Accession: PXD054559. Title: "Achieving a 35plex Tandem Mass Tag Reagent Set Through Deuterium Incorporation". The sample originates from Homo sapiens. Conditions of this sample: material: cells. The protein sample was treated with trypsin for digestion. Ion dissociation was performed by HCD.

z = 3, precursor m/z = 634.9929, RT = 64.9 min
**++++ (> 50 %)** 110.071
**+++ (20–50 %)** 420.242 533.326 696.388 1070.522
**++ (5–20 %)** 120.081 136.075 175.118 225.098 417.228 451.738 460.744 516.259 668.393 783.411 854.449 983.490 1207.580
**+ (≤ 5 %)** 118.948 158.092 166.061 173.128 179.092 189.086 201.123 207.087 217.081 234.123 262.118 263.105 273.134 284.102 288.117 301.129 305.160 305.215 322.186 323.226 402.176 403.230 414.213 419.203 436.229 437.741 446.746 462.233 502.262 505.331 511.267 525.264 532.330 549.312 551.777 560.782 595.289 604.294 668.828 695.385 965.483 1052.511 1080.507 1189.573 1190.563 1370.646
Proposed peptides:
1. (tmtpro)-N(deam)LYHSEAFSINFR (99%)
Elemental formula: C81[13C]7H128N20[15N]2O25 | Calculated monoisotopic mass: 1901.9597 Da | Error: -1.5 ppm | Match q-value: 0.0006 | From protein: Alpha-1-antiproteinase (SERPINA1, P34955) | Residues: 158-170 | Order not shown by the fragments: F8-S9
Peak identities: 175.12 (y1) | 322.19 (y2) | 436.23 (y3) | 549.31 (y4) | 783.41 (y6) | 854.45 (y7) | 983.49 (y8) | 1070.52 (y9) | 1207.58 (y10) | 604.29 (y10^2) | 1370.65 (y11) | 420.24 (b1) | 533.33 (b2) | 696.39 (b3) | 417.23 (b4^2) | 460.74 (b5^2) | 525.26 (b6^2) | 560.78 (b7^2) | 158.09 (y1-17) | 305.16 (y2-17) | 419.20 (y3-17) | 965.48 (y8-18) | 1052.51 (y9-18) | 1189.57 (y10-18) | 1190.56 (y10-17) | 595.29 (y10-18^2) | 451.74 (b5-18^2) | 516.26 (b6-18^2) | 551.78 (b7-18^2) | 668.83 (b9-18^2) | 505.33 (a2) | 668.39 (a3) | 173.13 (internal SI-28) | 189.09 (internal SE-28) | 201.12 (internal SI) | 207.09 (internal HS-18) | 217.08 (internal SE) | 225.10 (internal HS) | 234.12 (internal NF-28) | 262.12 (internal NF) | 273.13 (internal YH-28) | 288.12 (internal SEA) | 301.13 (internal YH) | 414.21 (internal LYH) | 462.23 (internal FSIN) | 110.07 (Imm-H) | 120.08 (Imm-F) | 136.08 (Imm-Y) | 305.22 (tag ion)